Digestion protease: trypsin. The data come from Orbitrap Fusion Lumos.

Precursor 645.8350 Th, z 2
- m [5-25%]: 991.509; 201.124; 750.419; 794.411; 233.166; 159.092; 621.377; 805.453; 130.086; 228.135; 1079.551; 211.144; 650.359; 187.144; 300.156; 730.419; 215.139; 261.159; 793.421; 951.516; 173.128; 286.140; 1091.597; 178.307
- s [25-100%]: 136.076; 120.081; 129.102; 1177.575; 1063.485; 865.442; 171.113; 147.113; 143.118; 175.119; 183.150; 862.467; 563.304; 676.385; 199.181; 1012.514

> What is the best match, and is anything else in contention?
IGEEWITDLSK
Reliability: 99%

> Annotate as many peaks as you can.
129.102 -> y1-H2O, 130.086 -> y1-NH3, 143.118 -> a2, 147.113 -> y1, 159.092 -> imm W, 171.113 -> b2, 300.156 -> b3, 563.304 -> y5, 676.385 -> y6, 862.467 -> y7, 991.509 -> y8, 1177.575 -> y10

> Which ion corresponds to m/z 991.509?
The signal at m/z 991.509 is annotated y8: the last 8 residues (EWITDLSK), charge 1+.

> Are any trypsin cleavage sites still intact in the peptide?
Zero missed sites.

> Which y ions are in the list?
y1, y5, y6, y7, y8 and y10.